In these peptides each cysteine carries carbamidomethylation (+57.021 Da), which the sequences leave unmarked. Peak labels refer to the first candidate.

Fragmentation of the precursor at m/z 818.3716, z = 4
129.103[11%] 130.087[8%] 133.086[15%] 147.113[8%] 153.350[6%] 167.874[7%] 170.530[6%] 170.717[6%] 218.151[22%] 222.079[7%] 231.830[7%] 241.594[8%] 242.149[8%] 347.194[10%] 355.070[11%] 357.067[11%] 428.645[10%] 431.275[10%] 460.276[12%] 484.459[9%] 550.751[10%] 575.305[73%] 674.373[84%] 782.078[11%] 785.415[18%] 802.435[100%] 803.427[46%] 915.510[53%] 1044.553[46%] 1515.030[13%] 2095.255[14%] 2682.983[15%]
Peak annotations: {"y(1)+": 147.113, "y(2)+": 218.151, "y(3)+": 347.194, "y(4)+": 460.276, "y(5)+": 575.305, "y(6)+": 674.373, "y(7)+": 802.435, "y(8)+": 915.510, "y(9)+": 1044.553, "y(1)-H2O+": 129.103, "y(1)-NH3+": 130.087, "y(7)-NH3+": 785.415, "internal IQ": 242.149}
Hits: {"[+42.0106]-MAGSIISSYNPQDRECNNM[+15.9949]EIQVDIEAK": 0.50, "[+42.0106]-M[+15.9949]AGSIISSYNPQDRECNNMEIQVDIEAK": 0.40}

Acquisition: Species sampled: Homo sapiens. Fragmentation | HCD.